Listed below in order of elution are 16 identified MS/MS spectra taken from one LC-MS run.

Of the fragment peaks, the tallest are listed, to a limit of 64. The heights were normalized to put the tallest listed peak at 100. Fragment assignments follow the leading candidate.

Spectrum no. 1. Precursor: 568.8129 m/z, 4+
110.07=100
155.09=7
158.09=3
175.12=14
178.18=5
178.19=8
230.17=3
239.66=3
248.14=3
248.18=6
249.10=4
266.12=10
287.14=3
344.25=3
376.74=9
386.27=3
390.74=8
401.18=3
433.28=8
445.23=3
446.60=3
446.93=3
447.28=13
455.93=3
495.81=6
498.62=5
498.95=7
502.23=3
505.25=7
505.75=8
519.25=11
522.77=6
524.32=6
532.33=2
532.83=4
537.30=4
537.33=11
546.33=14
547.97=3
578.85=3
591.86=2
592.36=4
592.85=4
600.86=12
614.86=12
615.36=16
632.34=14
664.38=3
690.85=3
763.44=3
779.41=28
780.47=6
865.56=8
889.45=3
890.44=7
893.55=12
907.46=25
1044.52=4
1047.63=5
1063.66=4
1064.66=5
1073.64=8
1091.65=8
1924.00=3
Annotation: 175.12 [y1] | 519.25 [y4] | 632.34 [y5] | 779.41 [y6] | 907.46 [y7] | 1044.52 [y8] | 522.77 [y8++] | 386.27 [b1] | 780.47 [b5] | 390.74 [b5++] | 893.55 [b6] | 447.28 [b6++] | 495.81 [b7++] | 1091.65 [b8] | 546.33 [b8++] | 614.86 [b9++] | 455.93 [b10+++] | 498.62 [b11+++] | 158.09 [y1-NH3] | 287.14 [y2-NH3] | 401.18 [y3-NH3] | 502.23 [y4-NH3] | 889.45 [y7-H2O] | 890.44 [y7-NH3] | 445.23 [y7-H2O++] | 664.38 [b4-NH3] | 763.44 [b5-NH3] | 1073.64 [b8-H2O] | 537.33 [b8-H2O++] | 865.56 [a6] | 1063.66 [a8] | 266.12 [int(HQ)] | 110.07 [imm(H)] | 230.17 [cleaved tag] | 498.95 [b11+++ isotope] | 615.36 [b9++ isotope] | 1064.66 [a8 isotope]
Best hit: (tmt)-RHTGVIPTHHQFITNER
ID confidence: high, 99%
Next best: none
Modifications: a TMT 6/10/11-plex tag on the N-terminus | Calculated monoisotopic mass: 2271.2188 Da | Mass error: +1.6 ppm

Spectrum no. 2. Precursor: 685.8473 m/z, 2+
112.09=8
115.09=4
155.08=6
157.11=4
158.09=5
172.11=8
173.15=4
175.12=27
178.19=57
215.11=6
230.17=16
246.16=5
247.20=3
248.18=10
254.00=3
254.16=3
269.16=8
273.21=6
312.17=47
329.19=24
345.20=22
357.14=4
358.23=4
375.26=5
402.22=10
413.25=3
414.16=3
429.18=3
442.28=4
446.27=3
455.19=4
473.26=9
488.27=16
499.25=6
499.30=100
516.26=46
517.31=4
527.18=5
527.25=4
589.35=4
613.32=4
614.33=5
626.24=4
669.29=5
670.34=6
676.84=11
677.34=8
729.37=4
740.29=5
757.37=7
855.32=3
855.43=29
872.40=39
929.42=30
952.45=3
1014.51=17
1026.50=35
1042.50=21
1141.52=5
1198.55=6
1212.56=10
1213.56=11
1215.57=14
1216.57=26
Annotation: 175.12 [y1] | 329.19 [y3] | 442.28 [y4] | 499.30 [y5] | 614.33 [y6] | 855.43 [y9] | 1026.50 [y11] | 345.20 [b1] | 402.22 [b2] | 516.26 [b3] | 613.32 [b4] | 670.34 [b5] | 757.37 [b6] | 872.40 [b7] | 929.42 [b8] | 1042.50 [b9] | 157.11 [y1-H2O] | 158.09 [y1-NH3] | 215.11 [y2-NH3] | 312.17 [y3-NH3] | 952.45 [y10-NH3] | 488.27 [a3] | 729.37 [a6] | 1014.51 [a9] | 676.84 [parent-H2O++] | 677.34 [parent-NH3++] | 155.08 [int(PG)] | 357.14 [int(PGSD)] | 414.16 [int(PGSDG)] | 527.25 [int(PGSDGL)] | 112.09 [imm(R-NH3)] | 230.17 [cleaved tag]
Best hit: (tmt)-DGNPGSDGLPGR
ID confidence: high, 99%
Next best: none
Modifications: a TMT 6/10/11-plex tag on the N-terminus | Calculated monoisotopic mass: 1369.6789 Da | Mass error: +0.8 ppm

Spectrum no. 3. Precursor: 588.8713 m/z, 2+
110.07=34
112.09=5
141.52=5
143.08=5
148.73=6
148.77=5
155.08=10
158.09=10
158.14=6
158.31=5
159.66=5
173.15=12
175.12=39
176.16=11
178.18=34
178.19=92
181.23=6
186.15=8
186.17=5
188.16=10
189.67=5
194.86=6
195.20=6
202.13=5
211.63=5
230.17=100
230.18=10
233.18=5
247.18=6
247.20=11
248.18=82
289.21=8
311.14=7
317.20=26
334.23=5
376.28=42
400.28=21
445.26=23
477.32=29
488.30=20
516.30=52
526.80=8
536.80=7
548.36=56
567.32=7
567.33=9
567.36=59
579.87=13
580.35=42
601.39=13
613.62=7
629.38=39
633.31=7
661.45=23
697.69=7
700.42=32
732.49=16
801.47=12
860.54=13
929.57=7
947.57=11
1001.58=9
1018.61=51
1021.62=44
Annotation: 376.28 [y1] | 477.32 [y2] | 548.36 [y3] | 661.45 [y4] | 732.49 [y5] | 860.54 [y6] | 317.20 [b1] | 445.26 [b2] | 516.30 [b3] | 629.38 [b4] | 700.42 [b5] | 801.47 [b6] | 289.21 [a1] | 488.30 [a3] | 601.39 [a4] | 579.87 [parent-H2O++] | 230.17 [cleaved tag]
Best hit: (tmt)-SQAIATK(tmt)
ID confidence: high, 99%
Next best: none
Modifications: a TMT 6/10/11-plex tag on the N-terminus and a TMT 6/10/11-plex tag on K7 | Calculated monoisotopic mass: 1175.7280 Da | Mass error: +0.1 ppm

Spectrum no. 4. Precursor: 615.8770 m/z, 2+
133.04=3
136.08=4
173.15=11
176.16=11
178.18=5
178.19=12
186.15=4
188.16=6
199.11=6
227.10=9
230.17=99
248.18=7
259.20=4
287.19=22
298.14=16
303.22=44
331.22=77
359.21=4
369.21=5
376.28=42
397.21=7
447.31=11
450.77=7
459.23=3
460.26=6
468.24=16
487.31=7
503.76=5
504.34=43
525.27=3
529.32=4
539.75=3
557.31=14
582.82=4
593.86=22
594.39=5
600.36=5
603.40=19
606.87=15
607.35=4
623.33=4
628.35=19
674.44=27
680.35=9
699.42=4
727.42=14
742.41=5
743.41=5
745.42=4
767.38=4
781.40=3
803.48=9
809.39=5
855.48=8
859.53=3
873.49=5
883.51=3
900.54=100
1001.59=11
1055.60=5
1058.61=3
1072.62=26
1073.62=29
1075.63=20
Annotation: 376.28 [y1] | 504.34 [y2] | 603.40 [y3] | 674.44 [y4] | 803.48 [y5] | 900.54 [y6] | 450.77 [y6++] | 331.22 [b1] | 557.31 [b3] | 628.35 [b4] | 727.42 [b5] | 855.48 [b6] | 487.31 [y2-NH3] | 883.51 [y6-NH3] | 303.22 [a1] | 529.32 [a3] | 600.36 [a4] | 699.42 [a5] | 606.87 [parent-H2O++] | 199.11 [int(PE-CO)] | 227.10 [int(PE)] | 298.14 [int(PEA)] | 397.21 [int(PEAV)] | 525.27 [int(PEAVQ)] | 230.17 [cleaved tag]
Best hit: (tmt)-TPEAVQK(tmt)
ID confidence: high, 99%
Next best: none
Modifications: a TMT 6/10/11-plex tag on the N-terminus and a TMT 6/10/11-plex tag on K7 | Calculated monoisotopic mass: 1229.7385 Da | Mass error: +0.7 ppm

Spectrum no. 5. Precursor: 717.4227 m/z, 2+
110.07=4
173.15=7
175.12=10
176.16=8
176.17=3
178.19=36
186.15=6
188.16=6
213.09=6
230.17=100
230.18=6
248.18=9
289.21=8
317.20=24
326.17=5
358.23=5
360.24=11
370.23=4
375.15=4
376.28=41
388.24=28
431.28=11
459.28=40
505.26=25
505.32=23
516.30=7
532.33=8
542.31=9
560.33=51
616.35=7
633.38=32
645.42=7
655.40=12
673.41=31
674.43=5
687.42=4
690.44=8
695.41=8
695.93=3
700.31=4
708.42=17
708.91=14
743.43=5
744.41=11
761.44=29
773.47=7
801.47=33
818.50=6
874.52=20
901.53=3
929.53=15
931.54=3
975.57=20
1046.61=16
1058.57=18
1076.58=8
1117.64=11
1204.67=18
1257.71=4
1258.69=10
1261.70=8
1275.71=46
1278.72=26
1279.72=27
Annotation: 376.28 [y1] | 505.32 [y2] | 633.38 [y3] | 761.44 [y4] | 874.52 [y5] | 975.57 [y6] | 1046.61 [y7] | 1117.64 [y8] | 317.20 [b1] | 388.24 [b2] | 459.28 [b3] | 560.33 [b4] | 673.41 [b5] | 801.47 [b6] | 929.53 [b7] | 1058.57 [b8] | 616.35 [y3-NH3] | 743.43 [y4-H2O] | 744.41 [y4-NH3] | 370.23 [b2-H2O] | 542.31 [b4-H2O] | 655.40 [b5-H2O] | 289.21 [a1] | 360.24 [a2] | 431.28 [a3] | 532.33 [a4] | 645.42 [a5] | 773.47 [a6] | 901.53 [a7] | 708.42 [parent-H2O++] | 708.91 [parent-NH3++] | 230.17 [cleaved tag]
Best hit: (tmt)-SAATLQQEK(tmt)
ID confidence: high, 99%
Next best: none
Modifications: a TMT 6/10/11-plex tag on the N-terminus and a TMT 6/10/11-plex tag on K9 | Calculated monoisotopic mass: 1432.8291 Da | Mass error: +1.2 ppm

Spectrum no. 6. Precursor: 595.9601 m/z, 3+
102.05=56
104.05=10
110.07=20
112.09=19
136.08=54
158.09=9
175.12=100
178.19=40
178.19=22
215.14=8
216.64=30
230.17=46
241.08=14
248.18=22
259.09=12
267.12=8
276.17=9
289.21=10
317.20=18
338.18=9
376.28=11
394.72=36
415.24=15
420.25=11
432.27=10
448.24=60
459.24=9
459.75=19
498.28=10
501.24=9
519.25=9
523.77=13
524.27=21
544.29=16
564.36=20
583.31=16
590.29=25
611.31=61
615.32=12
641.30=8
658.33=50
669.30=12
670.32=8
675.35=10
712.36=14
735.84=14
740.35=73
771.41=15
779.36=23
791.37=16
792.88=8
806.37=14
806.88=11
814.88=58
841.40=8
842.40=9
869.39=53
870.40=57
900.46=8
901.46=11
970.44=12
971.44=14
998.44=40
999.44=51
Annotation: 175.12 [y1] | 432.27 [y3] | 216.64 [y3++] | 675.35 [y5] | 338.18 [y5++] | 394.72 [y6++] | 459.24 [y7++] | 523.77 [y8++] | 317.20 [b1] | 448.24 [b2] | 611.31 [b3] | 740.35 [b4] | 869.39 [b5] | 998.44 [b6] | 158.09 [y1-NH3] | 415.24 [y3-NH3] | 544.29 [y4-NH3] | 658.33 [y5-NH3] | 771.41 [y6-NH3] | 900.46 [y7-NH3] | 289.21 [a1] | 420.25 [a2] | 583.31 [a3] | 712.36 [a4] | 841.40 [a5] | 970.44 [a6] | 241.08 [int(EE-H2O)] | 259.09 [int(EE)] | 501.24 [int(NETR)] | 102.05 [imm(E)] | 104.05 [imm(M)] | 112.09 [imm(R-NH3)] | 136.08 [imm(Y)] | 230.17 [cleaved tag] | 870.40 [b5 isotope]
Best hit: (tmt)-SMYEEEINETRR
ID confidence: high, 99%
Next best: none
Modifications: a TMT 6/10/11-plex tag on the N-terminus | Calculated monoisotopic mass: 1784.8566 Da | Mass error: +1.0 ppm

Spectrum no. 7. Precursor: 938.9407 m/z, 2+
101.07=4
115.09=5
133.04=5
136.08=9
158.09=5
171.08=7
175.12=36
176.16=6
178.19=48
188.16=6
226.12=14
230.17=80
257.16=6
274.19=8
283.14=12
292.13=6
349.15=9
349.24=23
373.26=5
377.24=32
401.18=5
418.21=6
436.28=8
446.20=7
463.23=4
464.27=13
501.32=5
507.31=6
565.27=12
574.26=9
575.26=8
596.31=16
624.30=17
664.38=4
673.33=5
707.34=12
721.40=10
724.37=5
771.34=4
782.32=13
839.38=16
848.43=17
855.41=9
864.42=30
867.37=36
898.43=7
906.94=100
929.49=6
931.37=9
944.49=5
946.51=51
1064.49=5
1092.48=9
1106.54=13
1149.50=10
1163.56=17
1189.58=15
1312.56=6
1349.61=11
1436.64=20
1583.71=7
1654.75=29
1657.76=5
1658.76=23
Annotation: 175.12 [y1] | 274.19 [y2] | 373.26 [y3] | 501.32 [y4] | 664.38 [y5] | 721.40 [y6] | 946.51 [y8] | 1106.54 [y9] | 377.24 [b1] | 464.27 [b2] | 624.30 [b3] | 771.34 [b4] | 931.37 [b5] | 158.09 [y1-NH3] | 257.16 [y2-NH3] | 929.49 [y8-NH3] | 1189.58 [y10-CH4SO] | 1349.61 [y11-CH4SO] | 1436.64 [y12-CH4SO] | 707.34 [b4-CH4SO] | 867.37 [b5-CH4SO] | 1092.48 [b7-CH4SO] | 1149.50 [b8-CH4SO] | 1312.56 [b9-CH4SO] | 349.24 [a1] | 436.28 [a2] | 596.31 [a3] | 906.94 [parent-CH4SO++] | 283.14 [int(PQG)] | 349.15 [int(QGY)] | 446.20 [int(PQGY)] | 574.26 [int(PQGYQ)] | 673.33 [int(PQGYQV)] | 101.07 [imm(Q)] | 133.04 [imm(C(cam))] | 136.08 [imm(Y)] | 230.17 [cleaved tag]
Best hit: (tmt)-FSC(cam)M(ox)C(cam)PQGYQVVR
ID confidence: high, 99%
Next best: none
Modifications: a TMT 6/10/11-plex tag on the N-terminus, carbamidomethylation on C3, oxidation on M4 and carbamidomethylation on C5 | Calculated monoisotopic mass: 1875.8633 Da | Mass error: +1.9 ppm

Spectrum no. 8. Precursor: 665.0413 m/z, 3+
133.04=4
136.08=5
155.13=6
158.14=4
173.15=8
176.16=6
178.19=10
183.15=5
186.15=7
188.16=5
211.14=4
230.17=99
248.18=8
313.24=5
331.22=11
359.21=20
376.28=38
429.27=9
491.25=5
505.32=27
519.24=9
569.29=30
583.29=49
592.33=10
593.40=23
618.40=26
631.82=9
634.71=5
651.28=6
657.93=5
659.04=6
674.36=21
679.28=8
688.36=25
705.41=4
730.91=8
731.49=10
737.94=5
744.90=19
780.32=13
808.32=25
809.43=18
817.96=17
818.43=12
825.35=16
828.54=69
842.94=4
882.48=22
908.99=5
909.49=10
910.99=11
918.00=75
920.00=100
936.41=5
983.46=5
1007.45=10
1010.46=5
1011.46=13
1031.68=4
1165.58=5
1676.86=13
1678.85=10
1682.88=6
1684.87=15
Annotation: 376.28 [y1] | 505.32 [y2] | 618.40 [y3] | 731.49 [y4] | 828.54 [y5] | 593.40 [y6++] | 657.93 [y7++] | 737.94 [y8++] | 817.96 [y9++] | 359.21 [b1] | 519.24 [b2] | 679.28 [b3] | 808.32 [b4] | 1165.58 [b5] | 583.29 [b5++] | 631.82 [b6++] | 688.36 [b7++] | 744.90 [b8++] | 809.43 [b9++] | 331.22 [a1] | 491.25 [a2] | 651.28 [a3] | 780.32 [a4] | 659.04 [parent-H2O+++] | 183.15 [int(PL-CO)] | 211.14 [int(PL)] | 133.04 [imm(C(cam))] | 230.17 [cleaved tag]
Best hit: (tmt)-EC(cam)C(cam)EK(tmt)PLLEK(tmt)
ID confidence: high, 99%
Next best: none
Modifications: a TMT 6/10/11-plex tag on the N-terminus, carbamidomethylation on C2, carbamidomethylation on C3, a TMT 6/10/11-plex tag on K5 and a TMT 6/10/11-plex tag on K10 | Calculated monoisotopic mass: 1992.0993 Da | Mass error: +1.4 ppm

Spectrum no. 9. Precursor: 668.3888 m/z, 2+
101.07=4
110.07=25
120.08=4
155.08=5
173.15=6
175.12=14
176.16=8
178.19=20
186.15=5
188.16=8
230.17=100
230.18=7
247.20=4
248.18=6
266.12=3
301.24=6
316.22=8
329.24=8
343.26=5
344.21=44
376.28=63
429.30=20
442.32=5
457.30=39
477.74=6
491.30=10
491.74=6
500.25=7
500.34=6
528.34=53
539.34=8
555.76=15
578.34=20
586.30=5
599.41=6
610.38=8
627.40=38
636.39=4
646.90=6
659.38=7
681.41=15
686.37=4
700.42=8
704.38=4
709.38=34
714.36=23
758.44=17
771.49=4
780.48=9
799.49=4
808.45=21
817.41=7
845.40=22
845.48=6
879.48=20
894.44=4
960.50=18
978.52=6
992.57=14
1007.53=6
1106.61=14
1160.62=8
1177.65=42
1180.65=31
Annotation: 376.28 [y1] | 491.30 [y2] | 578.34 [y3] | 709.38 [y4] | 808.45 [y5] | 879.48 [y6] | 992.57 [y7] | 344.21 [b1] | 457.30 [b2] | 528.34 [b3] | 627.40 [b4] | 758.44 [b5] | 845.48 [b6] | 960.50 [b7] | 610.38 [b4-NH3] | 316.22 [a1] | 429.30 [a2] | 500.34 [a3] | 599.41 [a4] | 659.38 [parent-H2O++] | 230.17 [cleaved tag]
Best hit: (tmt)-NLAVMSDK(tmt)
ID confidence: high, 99%
Next best: none
Modifications: a TMT 6/10/11-plex tag on the N-terminus and a TMT 6/10/11-plex tag on K8 | Calculated monoisotopic mass: 1334.7634 Da | Mass error: -0.2 ppm

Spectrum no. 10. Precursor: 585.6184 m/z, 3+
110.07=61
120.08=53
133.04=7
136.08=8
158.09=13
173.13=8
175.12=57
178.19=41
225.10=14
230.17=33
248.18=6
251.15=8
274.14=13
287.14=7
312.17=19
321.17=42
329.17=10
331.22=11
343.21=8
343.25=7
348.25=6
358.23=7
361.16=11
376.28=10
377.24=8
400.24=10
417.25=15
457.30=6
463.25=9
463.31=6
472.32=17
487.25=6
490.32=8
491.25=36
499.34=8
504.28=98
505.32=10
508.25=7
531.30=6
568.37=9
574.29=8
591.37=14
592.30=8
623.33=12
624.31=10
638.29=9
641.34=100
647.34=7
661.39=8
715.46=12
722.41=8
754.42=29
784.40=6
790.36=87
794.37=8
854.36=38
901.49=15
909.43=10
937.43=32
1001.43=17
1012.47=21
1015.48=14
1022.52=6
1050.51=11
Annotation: 175.12 [y1] | 417.25 [y3] | 504.28 [y4] | 641.34 [y5] | 321.17 [y5++] | 754.42 [y6] | 901.49 [y7] | 331.22 [b1] | 491.25 [b2] | 638.29 [b3] | 854.36 [b5] | 1001.43 [b6] | 158.09 [y1-NH3] | 287.14 [y2-NH3] | 487.25 [y4-NH3] | 623.33 [y5-H2O] | 624.31 [y5-NH3] | 312.17 [y5-H2O++] | 574.29 [b3-CH4SO] | 790.36 [b5-CH4SO] | 937.43 [b6-CH4SO] | 1050.51 [b7-CH4SO] | 463.25 [a2] | 225.10 [int(HS)] | 251.15 [int(LH)] | 110.07 [imm(H)] | 120.08 [imm(F)] | 133.04 [imm(C(cam))] | 230.17 [cleaved tag]
Best hit: (tmt)-TC(cam)M(ox)TDFLHSLER
ID confidence: high, 99%
Next best: none
Modifications: a TMT 6/10/11-plex tag on the N-terminus, carbamidomethylation on C2 and oxidation on M3 | Calculated monoisotopic mass: 1753.8330 Da | Mass error: +0.2 ppm

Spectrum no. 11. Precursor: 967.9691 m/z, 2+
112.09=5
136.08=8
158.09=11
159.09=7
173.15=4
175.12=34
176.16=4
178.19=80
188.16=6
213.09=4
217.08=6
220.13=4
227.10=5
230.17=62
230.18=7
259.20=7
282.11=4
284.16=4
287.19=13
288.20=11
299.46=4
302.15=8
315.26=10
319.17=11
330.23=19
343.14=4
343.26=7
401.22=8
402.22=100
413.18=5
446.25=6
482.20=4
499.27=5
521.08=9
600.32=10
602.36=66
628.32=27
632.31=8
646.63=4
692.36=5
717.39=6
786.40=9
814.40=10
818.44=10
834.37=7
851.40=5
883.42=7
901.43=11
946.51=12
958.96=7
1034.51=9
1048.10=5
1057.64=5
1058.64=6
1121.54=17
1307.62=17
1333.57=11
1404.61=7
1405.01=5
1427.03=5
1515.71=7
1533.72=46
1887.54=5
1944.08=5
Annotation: 175.12 [y1] | 319.17 [y3] | 602.36 [y6] | 717.39 [y7] | 818.44 [y8] | 1034.51 [y10] | 1121.54 [y11] | 1307.62 [y12] | 1533.72 [y14] | 287.19 [b1] | 402.22 [b2] | 499.27 [b3] | 628.32 [b4] | 814.40 [b5] | 901.43 [b6] | 1333.57 [b10] | 1404.61 [b11] | 158.09 [y1-NH3] | 302.15 [y3-NH3] | 401.22 [y4-NH3] | 1515.71 [y14-H2O] | 883.42 [b6-H2O] | 259.20 [a1] | 600.32 [a4] | 786.40 [a5] | 958.96 [parent-H2O++] | 213.09 [int(DP)] | 217.08 [int(SE)] | 227.10 [int(PE)] | 413.18 [int(PEW)] | 112.09 [imm(R-NH3)] | 159.09 [imm(W)] | 230.17 [cleaved tag]
Best hit: (tmt)-GDPEWSSETDALVGSR
ID confidence: high, 99%
Next best: none
Modifications: a TMT 6/10/11-plex tag on the N-terminus | Calculated monoisotopic mass: 1933.9220 Da | Mass error: +0.8 ppm

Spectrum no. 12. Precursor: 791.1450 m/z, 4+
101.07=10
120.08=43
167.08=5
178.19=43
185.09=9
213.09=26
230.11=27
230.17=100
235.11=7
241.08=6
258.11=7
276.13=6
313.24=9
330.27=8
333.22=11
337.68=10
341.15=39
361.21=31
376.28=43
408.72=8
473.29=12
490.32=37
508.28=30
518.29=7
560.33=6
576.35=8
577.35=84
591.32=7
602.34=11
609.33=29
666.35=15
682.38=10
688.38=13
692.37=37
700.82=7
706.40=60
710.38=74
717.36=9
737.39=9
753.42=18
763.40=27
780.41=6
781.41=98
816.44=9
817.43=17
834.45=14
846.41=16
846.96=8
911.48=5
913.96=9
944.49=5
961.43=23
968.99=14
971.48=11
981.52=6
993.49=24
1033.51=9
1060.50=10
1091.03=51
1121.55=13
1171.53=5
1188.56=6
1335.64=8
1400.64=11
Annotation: 376.28 [y1] | 490.32 [y2] | 577.35 [y3] | 706.40 [y4] | 834.45 [y5] | 981.52 [y6] | 913.96 [y11++] | 971.48 [y12++] | 361.21 [b1] | 508.28 [b2] | 609.33 [b3] | 710.38 [b4] | 781.41 [b5] | 993.49 [b7] | 1121.55 [b8] | 1335.64 [b10] | 846.96 [b11++] | 911.48 [b12++] | 968.99 [b13++] | 1033.51 [b14++] | 1091.03 [b15++] | 473.29 [y2-NH3] | 560.33 [y3-NH3] | 688.38 [y4-H2O] | 816.44 [y5-H2O] | 817.43 [y5-NH3] | 408.72 [y5-H2O++] | 591.32 [b3-H2O] | 692.37 [b4-H2O] | 763.40 [b5-H2O] | 333.22 [a1] | 682.38 [a4] | 753.42 [a5] | 185.09 [int(PD-CO)] | 213.09 [int(PD)] | 230.11 [int(QE-CO)] | 258.11 [int(QE)] | 276.13 [int(FQ)] | 341.15 [int(PDQ)] | 602.34 [int(DK(tmt)E)] | 717.36 [int(DK(tmt)ED)] | 101.07 [imm(Q)] | 120.08 [imm(F)] | 230.17 [cleaved tag]
Best hit: (tmt)-MFTTAPDQVDK(tmt)EDEDFQESNK(tmt)
ID confidence: high, 99%
Next best: none
Modifications: a TMT 6/10/11-plex tag on the N-terminus, a TMT 6/10/11-plex tag on K11 and a TMT 6/10/11-plex tag on K21 | Calculated monoisotopic mass: 3160.5479 Da | Mass error: +0.9 ppm

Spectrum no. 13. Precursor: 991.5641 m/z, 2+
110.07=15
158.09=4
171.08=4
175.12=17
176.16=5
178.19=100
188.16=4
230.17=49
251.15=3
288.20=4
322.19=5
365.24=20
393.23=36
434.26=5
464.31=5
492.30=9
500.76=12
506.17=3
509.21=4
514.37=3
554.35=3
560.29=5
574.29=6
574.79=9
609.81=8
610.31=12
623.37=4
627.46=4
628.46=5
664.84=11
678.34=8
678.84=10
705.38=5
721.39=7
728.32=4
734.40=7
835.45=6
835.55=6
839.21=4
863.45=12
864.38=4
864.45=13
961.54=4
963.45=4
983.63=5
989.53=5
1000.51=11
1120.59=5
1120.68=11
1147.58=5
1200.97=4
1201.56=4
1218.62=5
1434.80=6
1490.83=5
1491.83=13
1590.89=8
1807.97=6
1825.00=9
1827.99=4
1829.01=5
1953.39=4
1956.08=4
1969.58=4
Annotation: 175.12 [y1] | 288.20 [y2] | 514.37 [y4] | 627.46 [y5] | 835.55 [y7] | 1490.83 [y13] | 393.23 [b1] | 492.30 [b2] | 734.40 [b5] | 863.45 [b6] | 1000.51 [b7] | 500.76 [b7++] | 1147.58 [b8] | 574.29 [b8++] | 1218.62 [b9] | 609.81 [b9++] | 678.34 [b10++] | 158.09 [y1-NH3] | 365.24 [a1] | 464.31 [a2] | 835.45 [a6] | 322.19 [int(AHL)] | 110.07 [imm(H)] | 230.17 [cleaved tag] | 678.84 [b10++ isotope] | 864.45 [b6 isotope]
Best hit: (tmt)-YVGGQEHFAHLLILR
ID confidence: high, 99%
Next best: none
Modifications: a TMT 6/10/11-plex tag on the N-terminus | Calculated monoisotopic mass: 1981.1101 Da | Mass error: +1.8 ppm

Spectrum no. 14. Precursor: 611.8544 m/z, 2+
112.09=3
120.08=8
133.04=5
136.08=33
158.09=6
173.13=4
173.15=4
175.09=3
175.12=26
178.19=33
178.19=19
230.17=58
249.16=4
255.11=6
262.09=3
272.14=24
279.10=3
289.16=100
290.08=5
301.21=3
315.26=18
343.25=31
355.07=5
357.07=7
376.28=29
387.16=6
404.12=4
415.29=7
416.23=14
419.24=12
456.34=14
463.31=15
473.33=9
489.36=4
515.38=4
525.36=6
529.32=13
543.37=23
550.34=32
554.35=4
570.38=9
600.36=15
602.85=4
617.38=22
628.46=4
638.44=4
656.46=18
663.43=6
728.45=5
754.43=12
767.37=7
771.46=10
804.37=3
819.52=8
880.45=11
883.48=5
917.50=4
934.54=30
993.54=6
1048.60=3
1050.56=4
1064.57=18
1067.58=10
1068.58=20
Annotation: 175.12 [y1] | 289.16 [y2] | 767.37 [y6] | 880.45 [y7] | 343.25 [b1] | 456.34 [b2] | 543.37 [b3] | 656.46 [b4] | 819.52 [b5] | 934.54 [b6] | 1048.60 [b7] | 158.09 [y1-NH3] | 272.14 [y2-NH3] | 387.16 [y3-NH3] | 525.36 [b3-H2O] | 638.44 [b4-H2O] | 315.26 [a1] | 515.38 [a3] | 628.46 [a4] | 602.85 [parent-H2O++] | 279.10 [int(YD)] | 112.09 [imm(R-NH3)] | 136.08 [imm(Y)] | 230.17 [cleaved tag]
Best hit: (tmt)-LLSLYDNR
ID confidence: high, 99%
Next best: none
Modifications: a TMT 6/10/11-plex tag on the N-terminus | Calculated monoisotopic mass: 1221.6920 Da | Mass error: +1.8 ppm

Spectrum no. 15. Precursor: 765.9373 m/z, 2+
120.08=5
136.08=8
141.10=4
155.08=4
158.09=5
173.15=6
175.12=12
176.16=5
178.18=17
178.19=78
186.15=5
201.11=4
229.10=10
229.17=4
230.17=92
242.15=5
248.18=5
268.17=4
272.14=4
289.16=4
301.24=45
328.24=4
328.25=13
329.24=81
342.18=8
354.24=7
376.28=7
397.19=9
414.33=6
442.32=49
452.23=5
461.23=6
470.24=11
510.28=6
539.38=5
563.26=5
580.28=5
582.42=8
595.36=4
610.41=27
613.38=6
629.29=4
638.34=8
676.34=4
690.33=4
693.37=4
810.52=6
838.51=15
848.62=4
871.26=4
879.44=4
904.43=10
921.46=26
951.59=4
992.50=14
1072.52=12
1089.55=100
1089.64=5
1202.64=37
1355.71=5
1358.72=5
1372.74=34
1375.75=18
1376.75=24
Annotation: 175.12 [y1] | 289.16 [y3] | 452.23 [y4] | 580.28 [y5] | 693.37 [y6] | 921.46 [y8] | 461.23 [y8++] | 992.50 [y9] | 1089.55 [y10] | 1202.64 [y11] | 329.24 [b1] | 442.32 [b2] | 539.38 [b3] | 610.41 [b4] | 838.51 [b6] | 951.59 [b7] | 158.09 [y1-NH3] | 272.14 [y3-NH3] | 563.26 [y5-NH3] | 676.34 [y6-NH3] | 904.43 [y8-NH3] | 1072.52 [y10-NH3] | 301.24 [a1] | 414.33 [a2] | 582.42 [a4] | 810.52 [a6] | 201.11 [int(PM-CO)] | 229.10 [int(PM)] | 242.15 [int(LQ)] | 342.18 [int(PML)] | 397.19 [int(PAPM)] | 470.24 [int(PMLQ)] | 510.28 [int(PAPML)] | 638.34 [int(PAPMLQ)] | 690.33 [int(PMLQYG)] | 136.08 [imm(Y)] | 230.17 [cleaved tag]
Best hit: (tmt)-VLPAPMLQYGGR
ID confidence: high, 99%
Next best: none
Modifications: a TMT 6/10/11-plex tag on the N-terminus | Calculated monoisotopic mass: 1529.8591 Da | Mass error: +0.6 ppm

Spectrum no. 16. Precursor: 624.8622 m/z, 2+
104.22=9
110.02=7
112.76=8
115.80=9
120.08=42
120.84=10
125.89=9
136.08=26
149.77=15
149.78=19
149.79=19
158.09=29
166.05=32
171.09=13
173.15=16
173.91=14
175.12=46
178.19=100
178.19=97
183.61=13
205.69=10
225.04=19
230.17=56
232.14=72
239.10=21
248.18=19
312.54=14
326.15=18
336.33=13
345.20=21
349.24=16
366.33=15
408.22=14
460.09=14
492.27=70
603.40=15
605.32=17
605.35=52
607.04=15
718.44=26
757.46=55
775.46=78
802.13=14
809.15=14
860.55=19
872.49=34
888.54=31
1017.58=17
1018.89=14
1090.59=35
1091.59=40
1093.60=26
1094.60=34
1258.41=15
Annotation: 175.12 [y1] | 232.14 [y2] | 757.46 [y7] | 872.49 [y8] | 492.27 [b2] | 605.35 [b3] | 718.44 [b4] | 775.46 [b5] | 888.54 [b6] | 1017.58 [b7] | 158.09 [y1-NH3] | 349.24 [a1] | 860.55 [a6] | 120.08 [imm(F)] | 230.17 [cleaved tag]
Best hit: (tmt)-FDLIGLEGR
ID confidence: high, 99%
Next best: none
Modifications: a TMT 6/10/11-plex tag on the N-terminus | Calculated monoisotopic mass: 1247.7077 Da | Mass error: +1.7 ppm

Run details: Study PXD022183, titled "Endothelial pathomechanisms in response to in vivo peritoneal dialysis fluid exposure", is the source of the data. The analysed material came from Homo sapiens. Micro-dissected arteriolar rings lysed in urea/thiourea/CHAPS buffer, FASP tryptic digestion, TMT 10-plex labelling, pooled, high-pH reverse-phase offline fractionation, low-pH nano-LC-MS/MS with data-dependent top-15 HCD on Orbitrap. The digesting enzyme was trypsin. MS instrument: Q Exactive | fragmentation: HCD.